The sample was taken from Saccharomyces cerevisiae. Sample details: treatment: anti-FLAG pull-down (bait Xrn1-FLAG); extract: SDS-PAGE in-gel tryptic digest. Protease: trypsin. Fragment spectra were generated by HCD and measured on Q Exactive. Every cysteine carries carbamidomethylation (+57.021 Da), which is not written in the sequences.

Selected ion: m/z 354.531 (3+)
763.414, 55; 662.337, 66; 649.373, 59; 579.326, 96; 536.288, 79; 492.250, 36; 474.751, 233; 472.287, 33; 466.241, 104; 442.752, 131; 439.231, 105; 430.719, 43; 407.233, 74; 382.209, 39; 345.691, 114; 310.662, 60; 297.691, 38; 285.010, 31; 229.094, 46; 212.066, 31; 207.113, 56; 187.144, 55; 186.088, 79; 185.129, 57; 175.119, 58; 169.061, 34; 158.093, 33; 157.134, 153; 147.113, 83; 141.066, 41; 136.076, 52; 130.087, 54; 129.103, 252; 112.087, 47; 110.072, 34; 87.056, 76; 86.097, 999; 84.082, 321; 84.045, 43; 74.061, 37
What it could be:
1. LANNIM[Oxidation]NKK [0.99]
PTMs: oxidation on M6; Share of listed intensity explained: 78%; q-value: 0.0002; Measured neutral mass: 1060.571 Da
Assigned peaks:
763.414, 55 (y6); 662.337, 66 (unknown); 649.373, 59 (y5); 579.326, 96 (unknown); 536.288, 79 (y4); 492.250, 36 (unknown); 474.751, 233 (y8(2+)); 472.287, 33 (y4-CH4SO); 466.241, 104 (y8-NH3(2+)); 442.752, 131 (y8-CH4SO(2+)); 439.231, 105 (y7(2+)); 430.719, 43 (y7-NH3(2+)); 407.233, 74 (y7-CH4SO(2+)); 382.209, 39 (y6(2+)); 345.691, 114 (unknown); 310.662, 60 (unknown); 297.691, 38 (unknown); 285.010, 31 (unknown); 229.094, 46 (int(NN)); 212.066, 31 (unknown); 207.113, 56 (unknown); 187.144, 55 (unknown); 186.088, 79 (int(AN)); 185.129, 57 (b2); 175.119, 58 (unknown); 169.061, 34 (unknown); 158.093, 33 (int(AN-CO)); 157.134, 153 (a2); 147.113, 83 (y1); 141.066, 41 (unknown); 136.076, 52 (unknown); 130.087, 54 (y1-NH3); 129.103, 252 (y1-H2O); 112.087, 47 (unknown); 110.072, 34 (unknown); 87.056, 76 (Imm-N); 86.097, 999 (Imm-L/I); 84.082, 321 (Imm-K-NH3); 84.045, 43 (unknown); 74.061, 37 (y1(2+))